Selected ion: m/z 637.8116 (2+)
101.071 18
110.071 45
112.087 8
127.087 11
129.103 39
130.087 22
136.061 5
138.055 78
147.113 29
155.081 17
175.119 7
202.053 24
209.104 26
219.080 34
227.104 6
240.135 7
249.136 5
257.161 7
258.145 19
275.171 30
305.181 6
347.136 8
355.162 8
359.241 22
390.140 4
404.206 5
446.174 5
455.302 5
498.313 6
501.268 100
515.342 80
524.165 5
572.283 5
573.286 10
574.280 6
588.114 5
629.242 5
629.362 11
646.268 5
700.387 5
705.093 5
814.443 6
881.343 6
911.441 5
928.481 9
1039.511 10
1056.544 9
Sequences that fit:
  AM[+15.9949]QNNAKPEQK (prob. 99%)
PTMs: oxidation on M2
Error: +0.1 ppm
Source protein: Proteasomal ubiquitin receptor ADRM1 (ADRM1, Q16186)
Protein positions: 380-390
Precursor neutral mass: 1273.609 Da
Identified fragments: 101.071 -> Q immonium | 129.103 -> y1-H2O | 130.087 -> y1-NH3 | 147.113 -> y1 | 155.081 -> b2-CH4SO | 219.080 -> b2 | 257.161 -> y2-H2O | 258.145 -> y2-NH3 | 275.171 -> y2 | 347.136 -> b3 | 355.162 -> int(PEQ) | 404.206 -> y3 | 501.268 -> y4 | 629.242 -> b6-NH3 | 629.362 -> y5 | 646.268 -> b6 | 700.387 -> y6 | 814.443 -> y7 | 928.481 -> y8 | 1039.511 -> y9-NH3 | 1056.544 -> y9

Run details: The sample was prepared from Homo sapiens. Sample details: material: cell line; strain: JHOS4. Peptides were produced with trypsin as the protease. Fragmentation was carried out by HCD.